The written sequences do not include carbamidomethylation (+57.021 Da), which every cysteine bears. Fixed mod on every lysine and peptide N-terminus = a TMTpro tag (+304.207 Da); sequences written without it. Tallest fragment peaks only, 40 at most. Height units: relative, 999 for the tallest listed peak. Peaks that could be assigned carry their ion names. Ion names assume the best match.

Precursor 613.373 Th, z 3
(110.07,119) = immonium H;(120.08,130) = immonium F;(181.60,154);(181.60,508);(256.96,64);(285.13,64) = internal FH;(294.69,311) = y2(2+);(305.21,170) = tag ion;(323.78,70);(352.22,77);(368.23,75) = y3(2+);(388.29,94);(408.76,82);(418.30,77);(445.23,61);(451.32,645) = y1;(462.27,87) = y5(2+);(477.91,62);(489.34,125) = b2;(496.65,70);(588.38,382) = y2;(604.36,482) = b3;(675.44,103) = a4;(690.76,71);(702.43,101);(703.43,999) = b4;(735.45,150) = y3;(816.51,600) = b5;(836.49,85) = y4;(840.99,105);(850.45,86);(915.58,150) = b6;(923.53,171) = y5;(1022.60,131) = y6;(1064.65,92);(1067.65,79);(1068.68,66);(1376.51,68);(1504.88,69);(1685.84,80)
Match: ALDVIVSTFHK (prob. 98%)
Modified residues: only the fixed ones
Elemental formula: C73[13C]14H142N16[15N]4O22
Backbone bonds with an ion: 9 of 10
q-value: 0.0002
Source protein: Protein S100-A4 (S100a4, P07091)
Residues: 8-18
Taxon: Mus musculus
Measured neutral mass: 1837.097 Da
Residues whose order the peaks leave open: A1-L2

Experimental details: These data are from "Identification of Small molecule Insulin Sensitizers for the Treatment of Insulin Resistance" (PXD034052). Taxon: Mus musculus. The sample: multiplex: pooled TMTpro-16plex channels of mixed experimental conditions. Digest: trypsin. The measurements used Orbitrap Eclipse as the mass spectrometer and HCD for fragmentation.